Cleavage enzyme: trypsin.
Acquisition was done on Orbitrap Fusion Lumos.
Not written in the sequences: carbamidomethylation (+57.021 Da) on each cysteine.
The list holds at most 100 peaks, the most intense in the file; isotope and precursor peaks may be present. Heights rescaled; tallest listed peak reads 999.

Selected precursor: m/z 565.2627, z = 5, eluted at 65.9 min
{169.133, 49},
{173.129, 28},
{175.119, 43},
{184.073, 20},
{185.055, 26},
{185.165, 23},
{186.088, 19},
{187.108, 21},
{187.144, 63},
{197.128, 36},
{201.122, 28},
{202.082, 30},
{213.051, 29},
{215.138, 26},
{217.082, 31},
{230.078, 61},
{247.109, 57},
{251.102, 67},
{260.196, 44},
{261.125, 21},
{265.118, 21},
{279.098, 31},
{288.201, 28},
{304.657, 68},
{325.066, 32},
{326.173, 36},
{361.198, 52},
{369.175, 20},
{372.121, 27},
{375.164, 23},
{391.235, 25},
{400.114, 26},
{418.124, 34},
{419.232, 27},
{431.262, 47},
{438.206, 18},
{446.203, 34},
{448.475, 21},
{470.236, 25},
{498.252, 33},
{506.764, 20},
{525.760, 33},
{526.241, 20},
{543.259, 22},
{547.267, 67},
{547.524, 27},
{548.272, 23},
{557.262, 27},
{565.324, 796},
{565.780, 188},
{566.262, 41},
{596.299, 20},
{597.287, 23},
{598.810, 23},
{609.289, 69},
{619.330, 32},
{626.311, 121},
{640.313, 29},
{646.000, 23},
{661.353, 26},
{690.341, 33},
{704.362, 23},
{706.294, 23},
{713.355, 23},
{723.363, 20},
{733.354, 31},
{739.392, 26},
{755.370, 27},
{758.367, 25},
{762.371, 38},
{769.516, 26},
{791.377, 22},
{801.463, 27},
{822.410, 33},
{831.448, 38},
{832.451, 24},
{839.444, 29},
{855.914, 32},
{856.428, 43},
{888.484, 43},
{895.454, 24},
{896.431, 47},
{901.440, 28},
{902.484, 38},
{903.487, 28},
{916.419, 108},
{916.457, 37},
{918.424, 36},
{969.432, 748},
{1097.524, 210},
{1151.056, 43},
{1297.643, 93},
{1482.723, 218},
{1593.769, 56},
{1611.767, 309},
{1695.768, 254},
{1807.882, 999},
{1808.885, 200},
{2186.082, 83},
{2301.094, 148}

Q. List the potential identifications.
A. NDEYDYSKPVEGQTVKPMDQHWR
Estimated confidence: confident, 99%
Could also be: n/a

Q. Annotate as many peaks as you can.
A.
* 175.12 = y1
* 361.20 = y2
* 498.25 = y3
* 626.31 = y4
* 969.43 = y7
* 1097.52 = y8
* 598.81 = y9^2
* 1297.64 = y10
* 713.36 = y11^2
* 1482.72 = y12
* 1611.77 = y13
* 855.91 = y14^2
* 1807.88 = y15
* 646.00 = y16^3
* 2186.08 = y18
* 2301.09 = y19
* 1151.06 = y19^2
* 230.08 = b2
* 609.29 = y4-17
* 640.31 = y10-18^2
* 704.36 = y11-18^2
* 733.35 = y12-17^2
* 1593.77 = y13-18
* 895.45 = y15-18^2
* 213.05 = b2-17
* 918.42 = b16-18^2
* 202.08 = a2
* 169.13 = internal PV-28
* 173.13 = internal TV-28
* 186.09 = internal GQ
* 197.13 = internal PV
* 201.12 = internal TV
* 251.10 = internal YS
* 279.10 = internal YD
* 326.17 = internal PVE
* 1808.89 = y15 isotope

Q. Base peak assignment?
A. The peak at m/z 1807.882 is the ion y15, which here means the last 15 residues (PVEGQTVKPMDQHWR), charge 1+.

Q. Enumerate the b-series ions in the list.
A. b2.

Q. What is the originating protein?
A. succinate dehydrogenase (g.20517, A0A1B6EZ12, Cuerna arida), residues 261 to 283.

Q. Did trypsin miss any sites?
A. None were missed.